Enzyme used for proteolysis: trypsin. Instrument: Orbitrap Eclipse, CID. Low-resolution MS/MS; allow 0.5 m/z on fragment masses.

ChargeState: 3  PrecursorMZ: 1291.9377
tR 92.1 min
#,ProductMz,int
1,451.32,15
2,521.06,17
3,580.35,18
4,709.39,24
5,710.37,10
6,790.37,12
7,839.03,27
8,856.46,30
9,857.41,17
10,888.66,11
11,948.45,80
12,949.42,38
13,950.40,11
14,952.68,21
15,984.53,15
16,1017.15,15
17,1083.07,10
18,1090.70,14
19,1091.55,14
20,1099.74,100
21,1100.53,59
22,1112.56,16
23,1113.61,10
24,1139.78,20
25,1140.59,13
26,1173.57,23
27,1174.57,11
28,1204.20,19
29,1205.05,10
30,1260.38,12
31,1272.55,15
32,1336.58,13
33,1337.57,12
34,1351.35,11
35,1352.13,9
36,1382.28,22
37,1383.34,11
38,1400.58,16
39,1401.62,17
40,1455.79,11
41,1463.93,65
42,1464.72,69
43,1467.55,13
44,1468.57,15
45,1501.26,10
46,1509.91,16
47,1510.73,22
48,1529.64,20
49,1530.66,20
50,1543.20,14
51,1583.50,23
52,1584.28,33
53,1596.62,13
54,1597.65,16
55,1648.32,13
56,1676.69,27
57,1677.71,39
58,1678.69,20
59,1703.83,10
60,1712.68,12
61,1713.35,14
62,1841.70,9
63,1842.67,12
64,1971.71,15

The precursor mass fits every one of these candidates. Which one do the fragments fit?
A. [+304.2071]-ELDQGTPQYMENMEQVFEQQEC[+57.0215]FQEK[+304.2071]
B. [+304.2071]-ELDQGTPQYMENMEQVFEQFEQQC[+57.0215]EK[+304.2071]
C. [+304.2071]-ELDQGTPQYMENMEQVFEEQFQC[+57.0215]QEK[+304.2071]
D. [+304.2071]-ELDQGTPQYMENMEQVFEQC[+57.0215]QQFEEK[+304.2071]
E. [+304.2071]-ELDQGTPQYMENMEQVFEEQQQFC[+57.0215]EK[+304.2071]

Answer: D
Matches among the b and y ions: 21 for A, 21 for B, 20 for C, 25 for D and 20 for E.

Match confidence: 99%
Peak assignments:
y(1): 451.32
y(2): 580.35
y(3): 709.39
y(3) isotope: 710.37
b(4): 790.37
y(10)++: 839.03
y(4): 856.46
y(4) isotope: 857.41
y(11)++: 888.66
b(6): 948.45
b(6) isotope: 949.42
y(12)++: 952.68
y(5): 984.53
y(13)++: 1017.15
b(16)-H2O++: 1090.70
b(16)++: 1099.74
y(6): 1112.56
y(6) isotope: 1113.61
y(15)++: 1139.78
b(8): 1173.57
b(8) isotope: 1174.57
y(16)++: 1204.20
y(7): 1272.55
b(9): 1336.58
b(9) isotope: 1337.57
y(18)++: 1351.35
y(8): 1400.58
y(8) isotope: 1401.62
y(20)++: 1463.93
b(10): 1467.55
b(22)++: 1509.91
y(9): 1529.64
y(9) isotope: 1530.66
b(23)++: 1583.50
b(11): 1596.62
y(23)-H2O++: 1597.65
y(10): 1676.69
b(25)++: 1712.68
b(13): 1841.70
b(13) isotope: 1842.67